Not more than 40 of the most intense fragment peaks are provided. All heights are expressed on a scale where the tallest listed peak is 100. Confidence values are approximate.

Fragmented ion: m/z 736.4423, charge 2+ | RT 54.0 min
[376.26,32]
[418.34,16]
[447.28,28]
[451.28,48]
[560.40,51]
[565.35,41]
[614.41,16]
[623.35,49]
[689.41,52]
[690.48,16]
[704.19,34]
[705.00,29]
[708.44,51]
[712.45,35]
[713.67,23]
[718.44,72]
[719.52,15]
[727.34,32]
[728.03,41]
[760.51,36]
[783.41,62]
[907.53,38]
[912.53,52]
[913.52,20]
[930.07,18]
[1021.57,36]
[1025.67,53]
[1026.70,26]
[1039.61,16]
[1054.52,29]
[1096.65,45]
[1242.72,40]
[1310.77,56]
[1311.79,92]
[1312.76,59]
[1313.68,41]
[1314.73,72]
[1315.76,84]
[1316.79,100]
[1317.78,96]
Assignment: [TMTpro]-AAIEAFNK[TMTpro] [confident]
Elemental formula: C55[13C]14H112N12[15N]4O18 | Monoisotopic mass: 1470.8692 Da | Share of listed intensity explained: 40% | Cleavages seen: 7 of 7 | From protein: Signal recognition particle subunit SRP68 (SRP68, Q9UHB9) | Protein positions: 206-213 | Protein's organism: Homo sapiens
Fragment ions:
[376.26,32] <b1>
[418.34,16] <?>
[447.28,28] <b2>
[451.28,48] <y1>
[560.40,51] <b3>
[565.35,41] <y2>
[614.41,16] <?>
[623.35,49] <?>
[689.41,52] <b4>
[690.48,16] <b4 M+1>
[704.19,34] <?>
[705.00,29] <?>
[708.44,51] <?>
[712.45,35] <y3>
[713.67,23] <?>
[718.44,72] <?>
[719.52,15] <?>
[727.34,32] <parent-H2O²⁺>
[728.03,41] <?>
[760.51,36] <b5>
[783.41,62] <y4>
[907.53,38] <b6>
[912.53,52] <y5>
[913.52,20] <y5 M+1>
[930.07,18] <?>
[1021.57,36] <b7>
[1025.67,53] <y6>
[1026.70,26] <y6 M+1>
[1039.61,16] <?>
[1054.52,29] <?>
[1096.65,45] <y7>
[1242.72,40] <?>
[1310.77,56] <?>
[1311.79,92] <?>
[1312.76,59] <?>
[1313.68,41] <?>
[1314.73,72] <?>
[1315.76,84] <?>
[1316.79,100] <?>
[1317.78,96] <?>

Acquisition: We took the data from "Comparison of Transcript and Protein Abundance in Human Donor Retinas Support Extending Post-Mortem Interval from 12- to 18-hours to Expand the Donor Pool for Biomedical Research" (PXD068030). The biological source of the sample is Homo sapiens. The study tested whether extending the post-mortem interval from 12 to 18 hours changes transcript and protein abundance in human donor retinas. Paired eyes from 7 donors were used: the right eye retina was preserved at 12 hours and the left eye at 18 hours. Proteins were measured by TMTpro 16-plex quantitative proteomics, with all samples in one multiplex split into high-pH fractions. Recorded for this sample: material: retina (macular punch inferior to fovea); mixed in multiplex: post-mortem interval 12 h and 18 h, 7 donors; fraction: high pH fraction 31% acetonitrile. The protease here was trypsin. Setup: Orbitrap Eclipse, CID. Fragment m/z values are accurate only to about 0.5.